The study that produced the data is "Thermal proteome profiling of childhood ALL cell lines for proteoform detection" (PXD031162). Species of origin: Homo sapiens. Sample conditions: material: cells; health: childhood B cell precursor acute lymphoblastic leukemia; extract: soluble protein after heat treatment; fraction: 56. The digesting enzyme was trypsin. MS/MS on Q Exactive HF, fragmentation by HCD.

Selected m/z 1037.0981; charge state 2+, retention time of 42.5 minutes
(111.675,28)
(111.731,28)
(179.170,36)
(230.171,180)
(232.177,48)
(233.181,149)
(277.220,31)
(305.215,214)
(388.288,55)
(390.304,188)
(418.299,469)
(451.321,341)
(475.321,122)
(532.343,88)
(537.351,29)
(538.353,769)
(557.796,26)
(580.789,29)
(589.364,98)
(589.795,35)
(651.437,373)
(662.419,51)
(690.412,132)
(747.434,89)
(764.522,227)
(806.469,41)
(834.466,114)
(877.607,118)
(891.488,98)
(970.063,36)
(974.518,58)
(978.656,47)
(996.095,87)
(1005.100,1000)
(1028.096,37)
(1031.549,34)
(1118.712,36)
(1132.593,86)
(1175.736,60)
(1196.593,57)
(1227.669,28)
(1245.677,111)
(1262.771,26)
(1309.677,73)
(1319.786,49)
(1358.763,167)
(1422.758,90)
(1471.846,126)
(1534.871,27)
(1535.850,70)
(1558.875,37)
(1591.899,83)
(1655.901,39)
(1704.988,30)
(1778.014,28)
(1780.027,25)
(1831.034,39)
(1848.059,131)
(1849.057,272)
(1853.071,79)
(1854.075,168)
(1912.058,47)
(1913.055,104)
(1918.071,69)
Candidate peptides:
1. [TMTpro]-LGGGTGSGM[Oxidation]GTLLISK[TMTpro] 0.50
2. [TMTpro]-LGGGTGSGM[Oxidation]GTLLLSK[TMTpro] 0.50
Annotated peaks (best match): y1+ (451.321); y2+ (538.353); y3+ (651.437); y4+ (764.522); y5+ (877.607); y6+ (978.656); y15+ (1655.901); b1+ (418.299); b2+ (475.321); b3+ (532.343); b4+ (589.364); b5+ (690.412); b6+ (747.434); b7+ (834.466); b8+ (891.488); b11+ (1196.593); b12+ (1309.677); b13+ (1422.758); b14+ (1535.850); y8-CH4SO+ (1118.712); y9-CH4SO+ (1175.736); y10-CH4SO+ (1262.771); y11-CH4SO+ (1319.786); y14-CH4SO+ (1534.871); y15-CH4SO+ (1591.899); b9-CH4SO+ (974.518); b10-CH4SO+ (1031.549); b11-CH4SO+ (1132.593); b12-CH4SO+ (1245.677); b13-CH4SO+ (1358.763); b14-CH4SO+ (1471.846); b15-CH4SO+ (1558.875); a1+ (390.304); a5+ (662.419); a7+ (806.469); precursor-CH4SO++ (1005.100); precursor-H2O++ (1028.096); tag ion (305.215)